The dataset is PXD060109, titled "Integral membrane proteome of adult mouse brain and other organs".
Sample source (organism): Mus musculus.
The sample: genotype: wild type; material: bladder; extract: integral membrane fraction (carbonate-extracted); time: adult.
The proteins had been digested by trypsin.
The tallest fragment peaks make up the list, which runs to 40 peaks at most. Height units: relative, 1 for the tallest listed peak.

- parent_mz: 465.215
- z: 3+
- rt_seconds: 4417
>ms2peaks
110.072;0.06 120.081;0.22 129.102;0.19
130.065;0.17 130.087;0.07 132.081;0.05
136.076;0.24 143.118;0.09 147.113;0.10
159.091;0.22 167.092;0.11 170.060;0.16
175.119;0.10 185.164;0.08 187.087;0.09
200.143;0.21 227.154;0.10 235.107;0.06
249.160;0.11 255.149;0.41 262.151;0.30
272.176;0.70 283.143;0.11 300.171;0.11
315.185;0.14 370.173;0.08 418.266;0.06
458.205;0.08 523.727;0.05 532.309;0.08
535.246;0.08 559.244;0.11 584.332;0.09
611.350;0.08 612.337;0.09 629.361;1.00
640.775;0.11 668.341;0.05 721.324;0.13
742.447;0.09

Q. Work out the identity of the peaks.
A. 110.072 (H immonium) | 136.076 (Y immonium) | 159.091 (W immonium) | 175.119 (y1) | 249.160 (a2) | 262.151 (y2) | 458.205 (y7(2+)) | 523.727 (y8(2+)) | 535.246 (y5) | 559.244 (y9(2+)) | 640.775 (y10(2+)) | 721.324 (y6)

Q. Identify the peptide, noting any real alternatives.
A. IYAMH(+57.02)WGTDSR (90%)

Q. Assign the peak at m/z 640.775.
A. Ion: y10(2+). m/z: 640.775. Corresponds to the last 10 residues (YAMHWGTDSR), charge 2+.